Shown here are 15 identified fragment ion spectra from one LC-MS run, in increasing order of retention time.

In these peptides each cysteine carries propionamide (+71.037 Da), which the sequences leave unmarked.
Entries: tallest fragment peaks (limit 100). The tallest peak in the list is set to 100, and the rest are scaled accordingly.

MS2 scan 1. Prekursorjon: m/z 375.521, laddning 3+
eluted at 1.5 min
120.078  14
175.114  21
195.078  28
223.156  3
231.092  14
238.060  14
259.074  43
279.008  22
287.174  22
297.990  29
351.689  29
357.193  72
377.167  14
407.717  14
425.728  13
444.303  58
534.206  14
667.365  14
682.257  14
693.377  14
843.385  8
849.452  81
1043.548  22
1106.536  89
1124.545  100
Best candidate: QM(+15.99)FEELRR
P(correct): 90%
Runners-up: nothing close
Bonds covered: 3 of 7
Fragment matches: 444.303 y3, 287.174 y4++, 849.452 y6, 259.074 b2-NH3, 534.206 b4-H2O, 1124.545 parent, 120.078 immonium F

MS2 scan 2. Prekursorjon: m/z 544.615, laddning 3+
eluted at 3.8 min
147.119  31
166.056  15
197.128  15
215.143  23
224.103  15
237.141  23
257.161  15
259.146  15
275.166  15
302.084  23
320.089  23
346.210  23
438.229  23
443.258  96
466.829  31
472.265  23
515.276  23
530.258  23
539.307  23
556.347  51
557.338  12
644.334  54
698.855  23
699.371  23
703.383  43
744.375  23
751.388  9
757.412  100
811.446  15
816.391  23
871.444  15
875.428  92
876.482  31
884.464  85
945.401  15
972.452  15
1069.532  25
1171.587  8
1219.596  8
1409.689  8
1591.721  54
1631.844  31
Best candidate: LEKGESIDGM(+15.99)IPAQK
P(correct): 90%
Runners-up: nothing close
Bonds covered: 5 of 14 | Protein match: creatine kinase (ckmb, A0A8C4FDU7) | Protein positions: 371-385 | Organism: Dicentrarchus labrax
Fragment matches: 346.210 y3, 443.258 y4, 556.347 y5, 703.383 y6, 875.428 y8, 757.412 b7, 257.161 y2-H2O, 1631.844 parent, 320.089 internal-DGM(+15.99)

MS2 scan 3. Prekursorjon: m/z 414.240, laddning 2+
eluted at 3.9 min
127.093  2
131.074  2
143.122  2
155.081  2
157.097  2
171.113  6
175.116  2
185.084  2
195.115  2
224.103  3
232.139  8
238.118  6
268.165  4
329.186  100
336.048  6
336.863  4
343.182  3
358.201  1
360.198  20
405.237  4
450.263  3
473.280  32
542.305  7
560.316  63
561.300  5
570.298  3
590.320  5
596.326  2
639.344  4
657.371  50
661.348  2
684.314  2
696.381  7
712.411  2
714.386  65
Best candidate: LGPSLQGR
P(correct): 99%
Runners-up: nothing close
Bonds covered: 7 of 7 | Protein match: Glycogen debranching enzyme (agla, A0A8C4DB78) | Protein positions: 47-54 | Organism: Dicentrarchus labrax
Fragment matches: 175.116 y1, 232.139 y2, 360.198 y3, 473.280 y4, 560.316 y5, 657.371 y6, 329.186 y6++, 714.386 y7, 171.113 b2, 268.165 b3, 542.305 y5-H2O, 696.381 y7-H2O, 405.237 parent-H2O++, 155.081 internal-GP

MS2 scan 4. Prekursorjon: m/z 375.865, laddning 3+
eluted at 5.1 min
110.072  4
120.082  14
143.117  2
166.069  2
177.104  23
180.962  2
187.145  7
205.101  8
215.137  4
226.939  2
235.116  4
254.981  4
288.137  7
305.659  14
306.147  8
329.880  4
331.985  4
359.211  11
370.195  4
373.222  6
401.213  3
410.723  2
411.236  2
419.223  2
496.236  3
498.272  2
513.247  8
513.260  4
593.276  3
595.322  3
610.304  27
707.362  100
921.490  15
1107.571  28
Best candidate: GFTLPPHNSR
P(correct): 99%
Runners-up: nothing close
Bonds covered: 5 of 9
Fragment matches: 513.247 y4, 610.304 y5, 305.659 y5++, 707.362 y6, 410.723 y7++, 921.490 y8, 205.101 b2, 306.147 b3, 419.223 b4, 496.236 y4-NH3, 593.276 y5-NH3, 288.137 b3-H2O, 401.213 b4-H2O, 498.272 b5-H2O, 595.322 b6-H2O, 177.104 a2, 370.195 parent-NH3+++, 187.145 internal-TL-CO, 215.137 internal-TL, 110.072 immonium H, 120.082 immonium F

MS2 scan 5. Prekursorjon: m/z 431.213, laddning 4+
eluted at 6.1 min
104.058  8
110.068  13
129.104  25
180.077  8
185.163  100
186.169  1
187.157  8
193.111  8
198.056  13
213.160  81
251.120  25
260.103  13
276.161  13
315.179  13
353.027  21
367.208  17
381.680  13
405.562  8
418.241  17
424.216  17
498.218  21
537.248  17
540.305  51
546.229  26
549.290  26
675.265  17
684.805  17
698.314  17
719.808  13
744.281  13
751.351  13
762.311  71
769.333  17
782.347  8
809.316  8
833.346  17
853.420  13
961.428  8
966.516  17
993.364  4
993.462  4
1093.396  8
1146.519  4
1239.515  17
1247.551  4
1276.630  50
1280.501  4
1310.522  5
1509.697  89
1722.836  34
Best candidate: LVAAKFMQASEDHM(+15.99)K
P(correct): 90%
Runners-up: nothing close
Bonds covered: 6 of 14 | Protein match: Nucleoside diphosphate kinase B (LOC127374644, A0A8C4HBL2) | Protein positions: 32-46 | Organism: Dicentrarchus labrax
Fragment matches: 546.229 y4, 675.265 y5, 762.311 y6, 833.346 y7, 1239.515 y10, 1509.697 y13, 213.160 b2, 129.104 y1-H2O, 367.208 y3-CH4SO, 698.314 y6-CH4SO, 185.163 a2

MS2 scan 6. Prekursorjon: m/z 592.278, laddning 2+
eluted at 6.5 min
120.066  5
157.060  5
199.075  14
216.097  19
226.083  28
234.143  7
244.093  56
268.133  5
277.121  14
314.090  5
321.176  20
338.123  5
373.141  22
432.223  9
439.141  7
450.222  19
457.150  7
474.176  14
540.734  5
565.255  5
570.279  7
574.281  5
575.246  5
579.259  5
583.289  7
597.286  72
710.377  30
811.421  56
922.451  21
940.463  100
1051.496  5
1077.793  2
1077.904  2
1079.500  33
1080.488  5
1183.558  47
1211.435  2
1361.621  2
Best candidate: NEETIFESSK
P(correct): 99%
Runners-up: nothing close
Bonds covered: 7 of 9 | Protein match: Titin (A0A8P4FY84) | Protein positions: 5407-5416 | Organism: Dicentrarchus labrax
Fragment matches: 234.143 y2, 321.176 y3, 450.222 y4, 597.286 y5, 710.377 y6, 811.421 y7, 940.463 y8, 244.093 b2, 373.141 b3, 474.176 b4, 922.451 y8-H2O, 1051.496 y9-H2O, 226.083 b2-H2O, 457.150 b4-NH3, 216.097 a2, 277.121 internal-FE

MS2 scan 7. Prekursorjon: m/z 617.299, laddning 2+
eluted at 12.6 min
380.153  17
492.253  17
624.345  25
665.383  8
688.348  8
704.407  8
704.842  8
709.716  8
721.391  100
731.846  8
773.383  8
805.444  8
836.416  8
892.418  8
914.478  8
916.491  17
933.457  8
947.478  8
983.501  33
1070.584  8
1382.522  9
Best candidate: YSFDPPGPPTR
P(correct): 90%
Runners-up: nothing close
Bonds covered: 4 of 10 | Protein match: Titin (A0A8P4FY84) | Protein positions: 6610-6620 | Organism: Dicentrarchus labrax
Fragment matches: 624.345 y6, 721.391 y7, 836.416 y8, 983.501 y9, 492.253 y9++, 380.153 b3-H2O

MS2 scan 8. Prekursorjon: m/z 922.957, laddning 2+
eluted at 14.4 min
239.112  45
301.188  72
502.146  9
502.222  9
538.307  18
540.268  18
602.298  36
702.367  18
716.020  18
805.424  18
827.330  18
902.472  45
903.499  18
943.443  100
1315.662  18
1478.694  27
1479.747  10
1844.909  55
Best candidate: THQYEANVPPM(+15.99)FIPGK
P(correct): 90%
Runners-up: nothing close
Bonds covered: 5 of 15 | Protein match: Glycogen debranching enzyme (agla, A0A8C4DB78) | Protein positions: 764-779 | Organism: Dicentrarchus labrax
Fragment matches: 301.188 y3, 805.424 y7, 902.472 y8, 1315.662 y12, 239.112 b2, 827.330 b7-NH3, 602.298 internal-PPM(+15.99)FI

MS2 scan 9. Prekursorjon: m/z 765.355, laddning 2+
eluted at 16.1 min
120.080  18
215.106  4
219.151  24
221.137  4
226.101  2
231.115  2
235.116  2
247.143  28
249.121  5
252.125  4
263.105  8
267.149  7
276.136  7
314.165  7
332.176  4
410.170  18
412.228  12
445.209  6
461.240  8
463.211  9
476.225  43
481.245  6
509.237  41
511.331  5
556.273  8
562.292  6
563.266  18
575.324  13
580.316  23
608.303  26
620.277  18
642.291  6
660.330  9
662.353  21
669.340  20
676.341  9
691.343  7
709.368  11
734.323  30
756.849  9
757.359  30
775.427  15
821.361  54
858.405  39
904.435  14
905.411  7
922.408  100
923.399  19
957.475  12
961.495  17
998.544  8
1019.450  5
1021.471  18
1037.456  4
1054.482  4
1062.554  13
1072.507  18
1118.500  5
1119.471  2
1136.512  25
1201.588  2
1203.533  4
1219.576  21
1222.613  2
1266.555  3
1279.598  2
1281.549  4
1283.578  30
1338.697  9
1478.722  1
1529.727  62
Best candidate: VFFDVTSNGSPM(+15.99)GR
P(correct): 99%
Runners-up: nothing close
Bonds covered: 9 of 13 | Protein match: Peptidyl-prolyl cis-trans isomerase (ppiaa, A0A8P4GLS2) | Protein positions: 6-19 | Organism: Dicentrarchus labrax
Fragment matches: 476.225 y4, 563.266 y5, 620.277 y6, 734.323 y7, 821.361 y8, 922.408 y9, 1021.471 y10, 1136.512 y11, 1283.578 y12, 642.291 y12++, 247.143 b2, 509.237 b4, 608.303 b5, 709.368 b6, 1054.482 b10, 412.228 y4-CH4SO, 757.359 y8-CH4SO, 858.405 y9-CH4SO, 957.475 y10-CH4SO, 1072.507 y11-CH4SO, 1118.500 y11-H2O, 1119.471 y11-NH3, 1219.576 y12-CH4SO, 1266.555 y12-NH3, 691.343 b6-H2O, 1037.456 b10-NH3, 1281.549 b12-NH3, 219.151 a2, 481.245 a4, 580.316 a5, 756.849 parent-NH3++, 410.170 internal-FFD, 120.080 immonium F

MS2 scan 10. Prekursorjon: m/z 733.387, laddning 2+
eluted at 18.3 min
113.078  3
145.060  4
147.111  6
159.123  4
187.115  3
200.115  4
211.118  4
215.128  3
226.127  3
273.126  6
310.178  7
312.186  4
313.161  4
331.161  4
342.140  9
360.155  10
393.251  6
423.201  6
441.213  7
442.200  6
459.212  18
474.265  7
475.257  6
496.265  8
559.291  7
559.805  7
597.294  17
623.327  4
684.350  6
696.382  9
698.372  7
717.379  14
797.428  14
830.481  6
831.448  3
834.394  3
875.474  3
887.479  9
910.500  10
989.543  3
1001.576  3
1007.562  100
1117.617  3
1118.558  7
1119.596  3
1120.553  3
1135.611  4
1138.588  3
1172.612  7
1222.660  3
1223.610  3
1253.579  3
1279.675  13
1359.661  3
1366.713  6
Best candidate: VSGSQPITVTWYK
P(correct): 99%
Runners-up: nothing close
Bonds covered: 12 of 12 | Protein match: Titin (A0A8P4FY84) | Protein positions: 3194-3206 | Organism: Dicentrarchus labrax
Fragment matches: 147.111 y1, 310.178 y2, 496.265 y3, 597.294 y4, 696.382 y5, 797.428 y6, 910.500 y7, 1007.562 y8, 1135.611 y9, 1222.660 y10, 1279.675 y11, 1366.713 y12, 331.161 b4, 459.212 b5, 989.543 y8-H2O, 1117.617 y9-H2O, 559.805 y9-NH3++, 441.213 b5-H2O, 442.200 b5-NH3, 1138.588 b11-H2O, 145.060 internal-SG, 360.155 internal-SGSQ

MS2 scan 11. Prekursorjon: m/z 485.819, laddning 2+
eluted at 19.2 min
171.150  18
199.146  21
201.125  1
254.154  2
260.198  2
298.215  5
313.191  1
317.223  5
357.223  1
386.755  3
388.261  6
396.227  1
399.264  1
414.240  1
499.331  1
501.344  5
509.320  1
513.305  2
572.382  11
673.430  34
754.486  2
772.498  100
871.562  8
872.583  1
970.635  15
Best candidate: VVVTALAGLK
P(correct): 99%
Runners-up: nothing close
Bonds covered: 8 of 9 | Protein match: Creatine kinase S-type, mitochondrial (ckmt2a, A0A8C4E240) | Protein positions: 210-219 | Organism: Dicentrarchus labrax
Fragment matches: 260.198 y2, 317.223 y3, 388.261 y4, 501.344 y5, 572.382 y6, 673.430 y7, 772.498 y8, 386.755 y8++, 871.562 y9, 199.146 b2, 298.215 b3, 399.264 b4, 754.486 y8-H2O, 171.150 a2, 970.635 parent, 201.125 internal-VT, 313.191 internal-ALAG

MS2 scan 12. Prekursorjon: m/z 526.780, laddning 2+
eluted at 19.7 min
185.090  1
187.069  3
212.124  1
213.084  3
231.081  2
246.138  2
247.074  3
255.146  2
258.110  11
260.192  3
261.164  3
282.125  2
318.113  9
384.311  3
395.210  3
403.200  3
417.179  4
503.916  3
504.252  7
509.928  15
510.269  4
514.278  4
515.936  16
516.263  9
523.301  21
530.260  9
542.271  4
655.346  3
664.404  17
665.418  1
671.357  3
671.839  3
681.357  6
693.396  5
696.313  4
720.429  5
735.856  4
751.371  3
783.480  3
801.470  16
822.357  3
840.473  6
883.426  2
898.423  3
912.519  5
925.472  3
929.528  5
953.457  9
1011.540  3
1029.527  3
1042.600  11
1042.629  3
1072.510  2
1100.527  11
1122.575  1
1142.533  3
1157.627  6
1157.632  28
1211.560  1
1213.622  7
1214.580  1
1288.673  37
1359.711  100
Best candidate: DPFGLPGPPR
P(correct): 90%
Runners-up: nothing close
Bonds covered: 4 of 9 | Protein match: Titin (A0A8P4FY84) | Protein positions: 8333-8342 | Organism: Dicentrarchus labrax
Fragment matches: 523.301 y5, 693.396 y7, 840.473 y8, 213.084 b2, 417.179 b4, 530.260 b5, 255.146 y2-NH3, 185.090 a2

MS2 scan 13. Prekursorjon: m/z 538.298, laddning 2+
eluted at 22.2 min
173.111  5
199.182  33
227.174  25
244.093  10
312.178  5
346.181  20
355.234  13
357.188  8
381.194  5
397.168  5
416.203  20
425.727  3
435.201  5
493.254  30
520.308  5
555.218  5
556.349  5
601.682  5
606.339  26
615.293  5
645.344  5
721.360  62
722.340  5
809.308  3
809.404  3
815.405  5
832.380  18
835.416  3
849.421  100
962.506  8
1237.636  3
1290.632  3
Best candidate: LLQDLFNGR
P(correct): 99%
Runners-up: nothing close
Bonds covered: 6 of 8 | Protein match: Heat shock cognate 70 (A0A8C4F5Y9) | Protein positions: 389-397 | Organism: Dicentrarchus labrax
Fragment matches: 346.181 y3, 493.254 y4, 606.339 y5, 721.360 y6, 849.421 y7, 962.506 y8, 227.174 b2, 355.234 b3, 832.380 y7-NH3, 416.203 y7-H2O++, 199.182 a2, 244.093 internal-QD

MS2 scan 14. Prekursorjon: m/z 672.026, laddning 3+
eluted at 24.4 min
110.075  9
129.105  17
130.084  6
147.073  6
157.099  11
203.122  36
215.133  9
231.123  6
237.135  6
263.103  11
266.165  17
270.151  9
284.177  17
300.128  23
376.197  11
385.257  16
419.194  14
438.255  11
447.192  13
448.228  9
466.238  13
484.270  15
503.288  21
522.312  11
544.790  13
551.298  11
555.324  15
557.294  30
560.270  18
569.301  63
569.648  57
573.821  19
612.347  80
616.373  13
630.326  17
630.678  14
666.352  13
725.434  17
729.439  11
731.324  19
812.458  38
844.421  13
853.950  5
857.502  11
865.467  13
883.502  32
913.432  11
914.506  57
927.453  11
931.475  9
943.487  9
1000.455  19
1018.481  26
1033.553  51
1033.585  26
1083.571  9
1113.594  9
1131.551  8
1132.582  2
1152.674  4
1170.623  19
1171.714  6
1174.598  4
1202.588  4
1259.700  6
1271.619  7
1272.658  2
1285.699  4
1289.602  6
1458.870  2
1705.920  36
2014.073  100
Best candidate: KVDVDCLSSLASLGATVHK
P(correct): 99%
Runners-up: nothing close
Bonds covered: 11 of 18 | Protein match: Adenylosuccinate lyase (adsl, A0A8P4KE20) | Protein positions: 271-289 | Organism: Dicentrarchus labrax
Fragment matches: 284.177 y2, 555.324 y5, 612.347 y6, 725.434 y7, 812.458 y8, 883.502 y9, 943.487 y18++, 557.294 b5, 844.421 b7, 466.238 b8++, 1018.481 b9, 1131.551 b10, 1202.588 b11, 130.084 y1-NH3, 913.432 b8-H2O, 1271.619 b12-H2O, 666.352 parent-NH3+++, 2014.073 parent

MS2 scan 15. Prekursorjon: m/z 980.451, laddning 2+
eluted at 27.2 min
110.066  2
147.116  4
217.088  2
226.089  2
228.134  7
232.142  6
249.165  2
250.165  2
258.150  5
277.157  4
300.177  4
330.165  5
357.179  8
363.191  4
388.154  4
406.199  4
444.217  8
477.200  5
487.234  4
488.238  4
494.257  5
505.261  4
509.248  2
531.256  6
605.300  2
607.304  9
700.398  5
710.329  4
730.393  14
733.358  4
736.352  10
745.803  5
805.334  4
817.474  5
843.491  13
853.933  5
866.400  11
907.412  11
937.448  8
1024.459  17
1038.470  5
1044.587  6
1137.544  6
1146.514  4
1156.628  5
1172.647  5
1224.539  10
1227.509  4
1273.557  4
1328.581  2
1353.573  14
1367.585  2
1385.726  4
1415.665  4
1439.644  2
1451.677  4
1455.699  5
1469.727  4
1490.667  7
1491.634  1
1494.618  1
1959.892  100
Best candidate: INELHEWMCQLESEK
P(correct): 99%
Runners-up: nothing close
Bonds covered: 10 of 14 | Protein match: Troponin T type 3a (skeletal, fast) (tnnt3a, A0A8C4NRE8) | Protein positions: 232-246 | Organism: Dicentrarchus labrax
Fragment matches: 147.116 y1, 363.191 y3, 733.358 y6, 907.412 y7, 1038.470 y8, 1224.539 y9, 1353.573 y10, 1490.667 y11, 228.134 b2, 357.179 b3, 736.352 b6, 1227.509 b9, 1959.892 parent, 330.165 internal-LES

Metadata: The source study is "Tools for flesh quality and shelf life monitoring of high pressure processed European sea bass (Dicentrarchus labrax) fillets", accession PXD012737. Organism: Dicentrarchus labrax. Recorded for this sample: run type: pooled QC. Proteins were digested with trypsin. Note that the instrument was TripleTOF 5600.